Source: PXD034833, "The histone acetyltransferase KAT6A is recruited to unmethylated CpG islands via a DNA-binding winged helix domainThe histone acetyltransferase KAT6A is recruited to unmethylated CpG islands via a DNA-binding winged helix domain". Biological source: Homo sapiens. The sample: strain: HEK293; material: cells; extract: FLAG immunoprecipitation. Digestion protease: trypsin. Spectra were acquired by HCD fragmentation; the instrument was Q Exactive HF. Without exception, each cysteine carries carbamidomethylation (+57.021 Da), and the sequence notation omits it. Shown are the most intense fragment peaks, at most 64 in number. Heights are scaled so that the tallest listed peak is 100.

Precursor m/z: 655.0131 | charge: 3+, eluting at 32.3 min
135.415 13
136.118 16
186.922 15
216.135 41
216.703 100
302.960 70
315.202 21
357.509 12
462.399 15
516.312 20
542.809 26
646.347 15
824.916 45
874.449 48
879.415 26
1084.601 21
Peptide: SKVSSQFDPNKQTPSGKK, probability 60%
Precursor neutral mass: 1962.017 Da
Annotated peaks:
* 516.31 = y5
* 1084.60 = y10
* 542.81 = y10^2
* 824.92 = y15^2
* 874.45 = y16^2
* 216.14 = b2
* 315.20 = b3
* 879.42 = b8